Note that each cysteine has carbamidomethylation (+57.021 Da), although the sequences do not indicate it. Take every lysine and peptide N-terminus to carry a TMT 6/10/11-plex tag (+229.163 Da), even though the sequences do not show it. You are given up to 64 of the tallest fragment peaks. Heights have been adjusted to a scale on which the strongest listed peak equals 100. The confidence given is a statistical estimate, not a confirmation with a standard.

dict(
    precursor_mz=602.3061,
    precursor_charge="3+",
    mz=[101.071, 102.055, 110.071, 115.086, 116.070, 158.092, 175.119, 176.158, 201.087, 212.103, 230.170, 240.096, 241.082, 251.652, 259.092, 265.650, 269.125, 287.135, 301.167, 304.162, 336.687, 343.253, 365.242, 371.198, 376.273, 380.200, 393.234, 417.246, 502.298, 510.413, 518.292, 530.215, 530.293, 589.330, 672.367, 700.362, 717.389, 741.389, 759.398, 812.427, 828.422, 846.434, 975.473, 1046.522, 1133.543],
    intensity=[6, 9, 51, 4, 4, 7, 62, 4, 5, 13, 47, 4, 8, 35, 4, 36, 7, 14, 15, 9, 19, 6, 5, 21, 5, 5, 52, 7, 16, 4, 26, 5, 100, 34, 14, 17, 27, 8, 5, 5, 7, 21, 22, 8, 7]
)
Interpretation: YHAASAEEQATIER
Probability: 0.99
Lower-ranked matches: none
Mods: only the fixed ones; Molecular formula: C74[13C]4H122N21[15N]O27; Share of listed intensity explained: 88%; Bonds covered: 13 of 13; Source protein: Small ribosomal subunit protein uS7m (MRPS7, Q9Y2R9); Taxon: Homo sapiens; Residues whose order the peaks leave open: none
Peak identities:
101.07 → Imm-Q
102.06 → Imm-E
110.07 → Imm-H
158.09 → y1-17
175.12 → y1
201.09 → AE internal
230.17 → cleaved tag
241.08 → EE-18 internal
259.09 → EE internal
265.65 → b2^2+
287.14 → y2-17
301.17 → b3^2+
304.16 → y2
336.69 → b4^2+
365.24 → a1
371.20 → b5-18^2+
380.20 → b5^2+
393.23 → b1
417.25 → y3
502.30 → a2
518.29 → y4
530.29 → b2
589.33 → y5
672.37 → b4
700.36 → y6-17
717.39 → y6
741.39 → b5-18
759.40 → b5
812.43 → b6-18
828.42 → y7-18
846.43 → y7
975.47 → y8
1133.54 → y10

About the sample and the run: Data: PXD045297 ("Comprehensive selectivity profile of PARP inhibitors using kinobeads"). Biological source: Homo sapiens. Proteins were digested with trypsin.